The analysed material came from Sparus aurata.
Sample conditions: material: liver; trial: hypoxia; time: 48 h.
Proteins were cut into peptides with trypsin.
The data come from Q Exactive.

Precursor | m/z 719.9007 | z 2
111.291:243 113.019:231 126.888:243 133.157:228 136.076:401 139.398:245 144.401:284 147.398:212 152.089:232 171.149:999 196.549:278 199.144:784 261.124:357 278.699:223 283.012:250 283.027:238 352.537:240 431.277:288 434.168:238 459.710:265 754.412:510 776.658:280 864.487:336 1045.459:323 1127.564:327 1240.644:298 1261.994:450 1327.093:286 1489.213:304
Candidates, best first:
  VVLSNATPYVTFK, 90%
Modifications: none; Molecular formula: C68H107N15O19; Theoretical neutral mass: 1437.7868 Da; Precursor mass error: +0.1 ppm; Matched intensity: 35%; Bonds covered: 3 of 12; From protein: Pyridine nucleotide-disulfide oxidoreductase domain-containing protein 2 (pyroxd2, A0A671VYA8); Location: 336-348; Observed mass: 1437.787 Da
Peak annotations: Imm-Y 136.076 | a(2)+ 171.149 | b(2)+ 199.144 | y(6)+ 754.412 | y(10)+ 1127.564 | y(11)+ 1240.644